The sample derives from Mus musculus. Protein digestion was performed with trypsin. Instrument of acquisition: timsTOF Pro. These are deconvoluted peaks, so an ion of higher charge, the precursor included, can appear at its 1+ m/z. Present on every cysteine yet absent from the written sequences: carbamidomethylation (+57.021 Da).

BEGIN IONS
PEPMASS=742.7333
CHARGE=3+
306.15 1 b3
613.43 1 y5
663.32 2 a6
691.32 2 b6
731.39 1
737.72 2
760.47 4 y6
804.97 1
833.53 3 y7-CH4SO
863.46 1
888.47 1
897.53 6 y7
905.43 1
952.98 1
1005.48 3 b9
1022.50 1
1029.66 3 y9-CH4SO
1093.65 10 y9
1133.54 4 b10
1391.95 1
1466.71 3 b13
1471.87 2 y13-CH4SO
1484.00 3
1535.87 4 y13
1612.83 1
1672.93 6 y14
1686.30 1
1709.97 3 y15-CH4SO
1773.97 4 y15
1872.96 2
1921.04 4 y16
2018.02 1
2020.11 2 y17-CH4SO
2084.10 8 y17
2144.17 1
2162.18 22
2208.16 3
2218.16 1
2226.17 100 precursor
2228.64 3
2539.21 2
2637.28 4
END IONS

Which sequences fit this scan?
AAYFTHSNLQPVHM(ox)ILVLR, 99%

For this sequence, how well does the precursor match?
The calculated m/z equals 742.7333; accordingly, the error equals +0.1 ppm.

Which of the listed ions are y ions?
y5, y6, y7, y9, y13, y14, y15, y16 and y17.

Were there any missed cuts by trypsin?
Count: 0.

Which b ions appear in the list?
b3, b6, b9, b10 and b13.